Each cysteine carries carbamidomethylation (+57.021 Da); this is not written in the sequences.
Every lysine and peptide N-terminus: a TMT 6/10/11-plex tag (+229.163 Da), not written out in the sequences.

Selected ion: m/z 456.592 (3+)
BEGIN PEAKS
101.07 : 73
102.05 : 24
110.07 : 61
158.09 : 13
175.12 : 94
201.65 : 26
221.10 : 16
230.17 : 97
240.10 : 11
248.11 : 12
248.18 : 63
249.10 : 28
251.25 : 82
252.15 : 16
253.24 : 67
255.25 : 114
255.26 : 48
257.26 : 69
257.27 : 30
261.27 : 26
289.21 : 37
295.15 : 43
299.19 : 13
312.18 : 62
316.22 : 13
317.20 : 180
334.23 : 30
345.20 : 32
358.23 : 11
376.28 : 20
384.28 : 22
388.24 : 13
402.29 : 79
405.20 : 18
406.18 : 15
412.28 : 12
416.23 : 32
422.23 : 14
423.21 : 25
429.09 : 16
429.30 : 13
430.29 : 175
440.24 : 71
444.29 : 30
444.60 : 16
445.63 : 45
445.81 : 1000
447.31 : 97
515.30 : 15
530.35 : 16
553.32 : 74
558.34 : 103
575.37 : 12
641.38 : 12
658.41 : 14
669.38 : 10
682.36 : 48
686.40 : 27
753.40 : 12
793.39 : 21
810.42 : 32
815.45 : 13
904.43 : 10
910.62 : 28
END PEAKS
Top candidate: SIQQELQHR - 0.99
Modified residues: only the fixed ones | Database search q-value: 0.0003 | Observed mass: 1366.754 Da
Marked peaks:
101.07 immonium Q
102.05 immonium E
110.07 immonium H
158.09 y1-NH3
175.12 y1
230.17 tag ion
289.21 a1
295.15 y2-NH3
312.18 y2
317.20 b1
402.29 a2
412.28 b2-H2O
422.23 y3-H2O
423.21 y3-NH3
430.29 b2
440.24 y3
530.35 a3
553.32 y4
558.34 b3
658.41 a4
669.38 b4-NH3
682.36 y5
686.40 b4
793.39 y6-NH3
810.42 y6
815.45 b5

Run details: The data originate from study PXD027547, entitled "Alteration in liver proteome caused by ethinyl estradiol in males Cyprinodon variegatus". Source organism: Cyprinodon variegatus. Experimental condition: run type: fraction series; material: liver; sex: male; TMT mix: 5 ethinyl estradiol 100 ng/L pools and 5 solvent control (DMSO) pools; time: 7 days exposure. Protease for the digest: trypsin. Spectra from LTQ Orbitrap Elite.